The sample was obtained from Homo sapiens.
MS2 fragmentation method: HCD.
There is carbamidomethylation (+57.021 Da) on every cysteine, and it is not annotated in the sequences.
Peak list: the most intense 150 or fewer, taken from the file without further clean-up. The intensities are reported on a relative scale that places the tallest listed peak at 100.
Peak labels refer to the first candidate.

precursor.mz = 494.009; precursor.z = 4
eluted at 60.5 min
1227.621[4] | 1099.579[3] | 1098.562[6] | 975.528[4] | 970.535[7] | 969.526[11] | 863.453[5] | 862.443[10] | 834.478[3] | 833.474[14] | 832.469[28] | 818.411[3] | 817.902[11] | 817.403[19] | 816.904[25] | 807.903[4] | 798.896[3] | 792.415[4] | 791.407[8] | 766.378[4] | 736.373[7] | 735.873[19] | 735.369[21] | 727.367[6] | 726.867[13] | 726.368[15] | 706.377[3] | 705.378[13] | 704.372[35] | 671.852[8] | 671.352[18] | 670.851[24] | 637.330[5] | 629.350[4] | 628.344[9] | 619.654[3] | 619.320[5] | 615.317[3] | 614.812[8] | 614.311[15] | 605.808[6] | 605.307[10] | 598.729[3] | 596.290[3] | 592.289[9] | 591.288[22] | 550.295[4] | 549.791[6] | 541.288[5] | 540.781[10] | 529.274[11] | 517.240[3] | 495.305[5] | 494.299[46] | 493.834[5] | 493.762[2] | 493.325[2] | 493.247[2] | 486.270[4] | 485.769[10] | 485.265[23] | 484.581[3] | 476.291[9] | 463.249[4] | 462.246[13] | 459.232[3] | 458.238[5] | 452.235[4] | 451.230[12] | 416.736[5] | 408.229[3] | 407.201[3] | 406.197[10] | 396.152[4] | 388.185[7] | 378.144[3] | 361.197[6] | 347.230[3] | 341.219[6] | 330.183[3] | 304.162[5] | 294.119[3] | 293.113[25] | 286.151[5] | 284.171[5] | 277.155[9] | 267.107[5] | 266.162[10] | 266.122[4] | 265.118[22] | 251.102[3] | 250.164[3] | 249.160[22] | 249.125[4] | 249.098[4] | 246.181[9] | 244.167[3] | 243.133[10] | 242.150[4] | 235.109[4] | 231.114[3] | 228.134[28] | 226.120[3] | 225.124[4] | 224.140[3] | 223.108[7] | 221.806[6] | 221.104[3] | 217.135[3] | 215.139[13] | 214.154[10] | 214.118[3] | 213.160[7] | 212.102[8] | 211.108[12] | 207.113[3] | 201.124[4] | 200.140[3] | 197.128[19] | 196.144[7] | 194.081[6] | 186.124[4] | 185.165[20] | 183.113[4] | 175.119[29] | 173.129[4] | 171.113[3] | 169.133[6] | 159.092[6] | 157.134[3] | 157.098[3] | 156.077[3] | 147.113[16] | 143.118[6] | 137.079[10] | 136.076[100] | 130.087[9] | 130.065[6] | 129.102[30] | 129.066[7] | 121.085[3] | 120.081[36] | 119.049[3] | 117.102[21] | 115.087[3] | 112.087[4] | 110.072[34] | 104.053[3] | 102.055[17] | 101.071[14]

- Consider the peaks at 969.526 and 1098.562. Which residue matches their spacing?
  The interval measures 129.036 and matches glutamine (Q) with deamidation, residue mass 129.043.

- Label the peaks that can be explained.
  101.071 is imm Q, 102.055 is imm E, 110.072 is imm H, 112.087 is imm R-NH3, 136.076 is imm Y, 137.079 is imm Y isotope, 159.092 is imm W, 175.119 is y1+, 200.140 is a2+, 211.108 is b2-NH3+, 214.154 is int. QI-CO, 215.139 is int. EI-CO, 225.124 is int. EI-H2O, 228.134 is b2+, 242.150 is int. QI, 243.133 is int. EI, 249.160 is int. IY-CO, 250.164 is int. IY-CO isotope, 265.118 is int. YE-CO, 266.122 is int. YE-CO isotope, 266.162 is int. HK, 267.107 is int. Q[Deamidated]H, 277.155 is int. IY, 293.113 is int. YE, 294.119 is int. YE isotope, 341.219 is b3+, 361.197 is y2+, 378.144 is int. EQ[Deamidated]H-H2O, 388.185 is int. IYE-H2O, 396.152 is int. EQ[Deamidated]H, 406.197 is int. IYE, 407.201 is int. IYE isotope, 408.229 is y6-NH3++, 416.736 is y6++, 462.246 is y3+, 463.249 is y3+ isotope, 485.265 is y7++, 485.769 is y7++ isotope, 486.270 is y7++ 2nd isotope, 540.781 is y8-H2O++, 541.288 is y8-H2O++ isotope, 549.791 is y8++, 550.295 is y8++ isotope, 591.288 is y4+, 592.289 is y4+ isotope, 605.307 is y9-H2O++, 605.808 is y9-H2O++ isotope, 614.311 is y9++, 614.812 is y9++ isotope, 615.317 is y9++ 2nd isotope, 670.851 is y10++, 671.352 is y10++ isotope, 671.852 is y10++ 2nd isotope, 704.372 is y5+, 705.378 is y5+ isotope, 706.377 is y5+ 2nd isotope, 726.368 is y11-H2O++, 726.867 is y11-H2O++ isotope, 727.367 is y11-H2O++ 2nd isotope, 735.369 is y11++, 735.873 is y11++ isotope, 736.373 is y11++ 2nd isotope, 807.903 is y12-H2O++, 816.904 is y12++, 817.403 is y12++ isotope, 817.902 is y12++ 2nd isotope, 832.469 is y6+, 833.474 is y6+ isotope, 834.478 is y6+ 2nd isotope, 969.526 is y7+, 970.535 is y7+ isotope, 1098.562 is y8+, 1227.621 is y9+

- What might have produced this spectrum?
  VQIYEIEQ[Deamidated]HKIETWR - confident

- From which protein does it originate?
  5'-AMP-activated protein kinase subunit gamma-3 (PRKAG3, Q9UGI9), residues 259 to 273.

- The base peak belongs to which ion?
  The signal at m/z 136.076 is annotated imm Y: the immonium ion of tyrosine.